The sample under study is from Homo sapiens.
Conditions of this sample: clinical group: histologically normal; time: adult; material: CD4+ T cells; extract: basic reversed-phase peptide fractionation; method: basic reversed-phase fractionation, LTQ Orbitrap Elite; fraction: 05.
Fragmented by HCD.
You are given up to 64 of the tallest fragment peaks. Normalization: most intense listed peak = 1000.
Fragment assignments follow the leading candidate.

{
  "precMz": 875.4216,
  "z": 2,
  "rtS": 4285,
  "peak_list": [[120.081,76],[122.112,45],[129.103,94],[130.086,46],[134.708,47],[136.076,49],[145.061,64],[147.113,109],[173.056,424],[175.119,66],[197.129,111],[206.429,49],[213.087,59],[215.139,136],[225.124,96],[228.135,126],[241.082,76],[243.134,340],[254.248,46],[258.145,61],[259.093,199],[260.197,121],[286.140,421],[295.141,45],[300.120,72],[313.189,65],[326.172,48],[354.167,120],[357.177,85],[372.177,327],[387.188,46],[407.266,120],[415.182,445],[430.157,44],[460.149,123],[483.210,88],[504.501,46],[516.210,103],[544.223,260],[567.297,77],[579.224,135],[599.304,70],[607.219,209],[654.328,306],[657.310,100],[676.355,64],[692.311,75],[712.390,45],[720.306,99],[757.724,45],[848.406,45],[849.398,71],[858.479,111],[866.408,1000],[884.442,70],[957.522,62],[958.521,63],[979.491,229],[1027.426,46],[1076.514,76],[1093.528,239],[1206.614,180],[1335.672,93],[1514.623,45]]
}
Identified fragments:
- 120.081: imm. F
- 129.103: y1-H2O
- 130.086: y1-NH3
- 145.061: a1
- 147.113: y1
- 173.056: b1
- 213.087: PD internal
- 215.139: LE-CO internal
- 225.124: LE-H2O internal
- 228.135: LN internal
- 241.082: EE-H2O internal
- 243.134: LE internal
- 258.145: a2
- 259.093: EE internal
- 260.197: y2
- 286.140: b2
- 300.120: PDS internal
- 326.172: LPD internal
- 354.167: LEE-H2O internal
- 357.177: ELN internal
- 372.177: LEE internal
- 387.188: a3
- 407.266: y3
- 415.182: b3
- 460.149: PDSC(cam) internal
- 544.223: b4
- 567.297: y4
- 607.219: PDSC(cam)F internal
- 654.328: y5
- 657.310: b5
- 720.306: PDSC(cam)FL internal
- 866.408: y7
- 884.442: b7
- 979.491: y8
- 1076.514: y9-NH3
- 1093.528: y9
- 1206.614: y10
- 1335.672: y11
Possible sequences:
1. (carb)-ELEELNLPDSC(cam)FLK	99%
Chemical formula: C76H120N18O27S
Monoisotopic mass: 1748.8291 Da
Share of listed intensity explained: 80%
Bonds covered: 12 of 13
Source protein: Protein CMSS1 (CMSS1, Q9BQ75)
Neutral mass: 1748.829 Da
Residues whose order the peaks leave open: P8-D9